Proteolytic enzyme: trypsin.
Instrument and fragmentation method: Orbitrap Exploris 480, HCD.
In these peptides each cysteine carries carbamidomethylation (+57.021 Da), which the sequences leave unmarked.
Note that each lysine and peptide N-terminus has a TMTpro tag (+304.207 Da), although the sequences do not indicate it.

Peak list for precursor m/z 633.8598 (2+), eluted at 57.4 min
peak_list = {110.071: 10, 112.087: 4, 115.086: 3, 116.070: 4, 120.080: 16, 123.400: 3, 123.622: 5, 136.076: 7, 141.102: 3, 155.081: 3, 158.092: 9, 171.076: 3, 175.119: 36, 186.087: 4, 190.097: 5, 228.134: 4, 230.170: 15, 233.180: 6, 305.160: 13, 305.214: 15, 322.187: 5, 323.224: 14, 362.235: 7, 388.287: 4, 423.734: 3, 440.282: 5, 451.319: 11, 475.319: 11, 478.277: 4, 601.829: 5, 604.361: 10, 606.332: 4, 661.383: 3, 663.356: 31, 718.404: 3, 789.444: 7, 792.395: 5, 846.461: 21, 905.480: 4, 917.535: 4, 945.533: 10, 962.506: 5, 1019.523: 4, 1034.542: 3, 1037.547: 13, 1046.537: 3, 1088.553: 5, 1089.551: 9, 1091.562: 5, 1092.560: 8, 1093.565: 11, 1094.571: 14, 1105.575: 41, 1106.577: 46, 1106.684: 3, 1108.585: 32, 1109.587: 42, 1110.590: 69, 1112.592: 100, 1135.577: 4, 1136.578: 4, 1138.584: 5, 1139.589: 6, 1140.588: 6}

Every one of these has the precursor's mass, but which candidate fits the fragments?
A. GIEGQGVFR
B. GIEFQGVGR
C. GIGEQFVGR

Answer: A
Count the b and y ions that match: 14 for A, 7 for B and 9 for C.

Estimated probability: 99%
Labelled peaks:
112.087,immonium R-NH3
120.080,immonium F
158.092,y1-NH3
175.119,y1
305.160,y2-NH3
305.214,whole tag
322.187,y2
362.235,b1
475.319,b2
478.277,y4
604.361,b3
606.332,y5
661.383,b4
663.356,y6
789.444,b5
792.395,y7
846.461,b6
905.480,y8
917.535,a7
945.533,b7